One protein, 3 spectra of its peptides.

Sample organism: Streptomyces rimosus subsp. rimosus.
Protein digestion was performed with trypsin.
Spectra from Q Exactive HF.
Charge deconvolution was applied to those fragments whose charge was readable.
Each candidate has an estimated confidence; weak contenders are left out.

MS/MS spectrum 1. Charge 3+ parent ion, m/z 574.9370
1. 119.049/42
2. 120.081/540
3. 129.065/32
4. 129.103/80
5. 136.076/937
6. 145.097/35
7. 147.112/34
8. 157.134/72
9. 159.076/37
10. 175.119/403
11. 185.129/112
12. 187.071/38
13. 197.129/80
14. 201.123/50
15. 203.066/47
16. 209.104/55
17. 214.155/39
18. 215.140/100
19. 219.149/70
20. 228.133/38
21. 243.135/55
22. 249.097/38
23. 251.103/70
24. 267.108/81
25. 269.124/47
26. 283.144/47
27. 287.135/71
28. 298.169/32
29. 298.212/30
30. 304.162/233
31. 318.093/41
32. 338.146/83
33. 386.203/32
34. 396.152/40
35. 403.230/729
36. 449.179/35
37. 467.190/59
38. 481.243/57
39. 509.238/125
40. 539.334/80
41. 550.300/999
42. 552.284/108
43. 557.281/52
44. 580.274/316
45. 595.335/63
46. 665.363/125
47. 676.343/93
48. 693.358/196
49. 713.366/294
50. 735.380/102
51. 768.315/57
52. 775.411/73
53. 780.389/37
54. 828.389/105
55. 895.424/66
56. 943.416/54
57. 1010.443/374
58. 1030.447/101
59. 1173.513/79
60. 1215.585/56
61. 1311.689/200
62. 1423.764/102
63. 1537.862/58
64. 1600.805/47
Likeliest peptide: LEEHALSDDYFVER
Posterior probability: 99%
Not ruled out: n/a
Ion assignments:
y1: 175.119
y2: 304.162
y3: 403.230
y4: 550.300
y5: 713.366
y6: 828.389
y7: 943.416
y8: 1030.447
b2: 243.135
b4: 509.238
b5: 580.274
b6: 693.358
b7: 780.389
b8: 895.424
b9: 1010.443
b10: 1173.513
y2-NH3: 287.135
y3-NH3: 386.203
a2: 215.140
a4: 481.243
a6: 665.363
int(AL-CO): 157.134
int(AL): 185.129
int(LS): 201.123
int(SD): 203.066
int(HA): 209.104
int(EH-H2O): 249.097
int(EH): 267.108
int(SDD): 318.093
int(EHA): 338.146
int(EEH): 396.152
int(EEHA): 467.190
imm(F): 120.081
imm(Y): 136.076

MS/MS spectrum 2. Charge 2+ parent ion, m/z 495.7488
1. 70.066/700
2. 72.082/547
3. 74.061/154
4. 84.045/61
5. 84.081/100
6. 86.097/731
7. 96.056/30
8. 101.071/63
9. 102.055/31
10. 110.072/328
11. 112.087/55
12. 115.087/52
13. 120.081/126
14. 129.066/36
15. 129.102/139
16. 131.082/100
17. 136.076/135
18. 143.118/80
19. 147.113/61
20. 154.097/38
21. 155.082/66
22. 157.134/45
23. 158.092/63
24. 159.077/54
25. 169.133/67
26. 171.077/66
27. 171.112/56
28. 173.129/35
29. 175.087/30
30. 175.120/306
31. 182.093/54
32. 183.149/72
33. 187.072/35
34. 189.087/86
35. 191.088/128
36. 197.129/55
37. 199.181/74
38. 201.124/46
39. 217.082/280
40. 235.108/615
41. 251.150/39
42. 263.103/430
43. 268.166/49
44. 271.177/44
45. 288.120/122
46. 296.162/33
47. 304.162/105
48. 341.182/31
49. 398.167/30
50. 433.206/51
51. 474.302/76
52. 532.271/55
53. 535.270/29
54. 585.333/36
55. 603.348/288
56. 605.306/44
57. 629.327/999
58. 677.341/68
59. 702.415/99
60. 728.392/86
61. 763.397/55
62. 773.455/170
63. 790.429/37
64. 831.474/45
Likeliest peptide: DFVPVEER
Posterior probability: 99%
Not ruled out: n/a
Ion assignments:
y1: 175.120
y2: 304.162
y3: 433.206
y4: 532.271
y5: 629.327
y6: 728.392
b2: 263.103
y1-NH3: 158.092
a2: 235.108
int(VP-CO): 169.133
int(VP): 197.129
imm(P): 70.066
imm(V): 72.082
imm(E-H2O): 84.045
imm(E): 102.055
imm(R-NH3): 112.087
imm(F): 120.081

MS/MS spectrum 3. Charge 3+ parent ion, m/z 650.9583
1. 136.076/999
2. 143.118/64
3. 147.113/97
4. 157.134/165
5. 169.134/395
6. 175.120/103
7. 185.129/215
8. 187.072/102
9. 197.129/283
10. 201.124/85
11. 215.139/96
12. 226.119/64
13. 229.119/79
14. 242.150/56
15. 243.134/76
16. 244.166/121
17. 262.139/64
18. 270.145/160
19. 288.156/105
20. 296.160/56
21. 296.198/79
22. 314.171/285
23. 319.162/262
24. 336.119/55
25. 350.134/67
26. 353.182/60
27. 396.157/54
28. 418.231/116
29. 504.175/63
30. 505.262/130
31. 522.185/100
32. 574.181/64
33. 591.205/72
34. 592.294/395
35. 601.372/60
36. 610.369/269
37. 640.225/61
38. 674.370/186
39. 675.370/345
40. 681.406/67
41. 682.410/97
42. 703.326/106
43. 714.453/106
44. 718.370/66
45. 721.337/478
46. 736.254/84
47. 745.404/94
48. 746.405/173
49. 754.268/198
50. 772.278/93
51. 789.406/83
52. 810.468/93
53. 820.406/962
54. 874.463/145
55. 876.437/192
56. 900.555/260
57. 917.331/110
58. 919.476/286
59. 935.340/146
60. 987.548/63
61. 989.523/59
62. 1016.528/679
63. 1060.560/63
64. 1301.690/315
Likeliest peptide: YGDGEYSYPVVESSVGDK
Posterior probability: 99%
Not ruled out: n/a
Ion assignments:
y1: 147.113
y2: 262.139
y3: 319.162
y4: 418.231
y5: 505.262
y6: 592.294
y7: 721.337
y8: 820.406
y9: 919.476
y10: 1016.528
b3: 336.119
b5: 522.185
b7: 772.278
b8: 935.340
y7-H2O: 703.326
b5-H2O: 504.175
b7-H2O: 754.268
b8-H2O: 917.331
int(PV-CO): 169.134
int(GE): 187.072
int(PV): 197.129
int(VE-CO): 201.124
int(VE): 229.119
int(PVV): 296.198
int(GEY): 350.134
imm(Y): 136.076

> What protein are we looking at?
Citrate synthase (gltA2, A0ABY3Z882).

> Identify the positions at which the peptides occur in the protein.
YGDGEYSYPVVESSVGDK (14-31), LEEHALSDDYFVER (348-361), DFVPVEER (426-433).

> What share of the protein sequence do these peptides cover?
40 out of 433 residues (9%).